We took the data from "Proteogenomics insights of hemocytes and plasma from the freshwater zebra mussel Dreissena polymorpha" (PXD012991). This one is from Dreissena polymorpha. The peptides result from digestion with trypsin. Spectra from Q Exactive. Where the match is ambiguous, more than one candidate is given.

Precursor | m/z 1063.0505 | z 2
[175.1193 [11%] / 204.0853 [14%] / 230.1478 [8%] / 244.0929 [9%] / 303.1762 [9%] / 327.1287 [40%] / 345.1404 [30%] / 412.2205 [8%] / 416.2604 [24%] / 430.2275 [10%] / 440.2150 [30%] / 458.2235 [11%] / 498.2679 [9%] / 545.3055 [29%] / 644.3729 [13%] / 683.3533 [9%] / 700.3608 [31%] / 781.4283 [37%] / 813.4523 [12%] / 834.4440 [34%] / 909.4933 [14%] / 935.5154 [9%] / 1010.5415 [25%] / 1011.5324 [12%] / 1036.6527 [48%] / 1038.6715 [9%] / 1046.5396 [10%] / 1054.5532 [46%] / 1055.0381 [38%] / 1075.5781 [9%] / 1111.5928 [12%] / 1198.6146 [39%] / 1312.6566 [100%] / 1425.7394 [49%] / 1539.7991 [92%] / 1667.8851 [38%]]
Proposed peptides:
1) GGETIKNINSTTGAHVELQR (99%)
Modified residues: none
Elemental formula: C88H149N29O32
Theoretical neutral mass: 2124.0923 Da
From protein: K Homology domain-containing protein (DPMN_150610, A0A9D4FE32)
Position in protein: 432-451
Species: Dreissena polymorpha
Measured neutral mass: 2124.086 Da
Stretches of unproven order: G1-E3, G13-A14
Matched peaks: y1 = 175.1193, y2 = 303.1762, y3 = 416.2604, y4 = 545.3055, y5 = 644.3729, y6 = 781.4283, y8 = 909.4933, y9 = 1010.5415, y10 = 1111.5928, y11 = 1198.6146, y12 = 1312.6566, y13 = 1425.7394, y14 = 1539.7991, y15 = 1667.8851, y15(2+) = 834.4440, b3 = 244.0929, b4 = 345.1404, b5 = 458.2235, b7 = 700.3608, b8 = 813.4523, b4-H2O = 327.1287, b5-H2O = 440.2150, a5 = 430.2275, parent-NH3(2+) = 1054.5532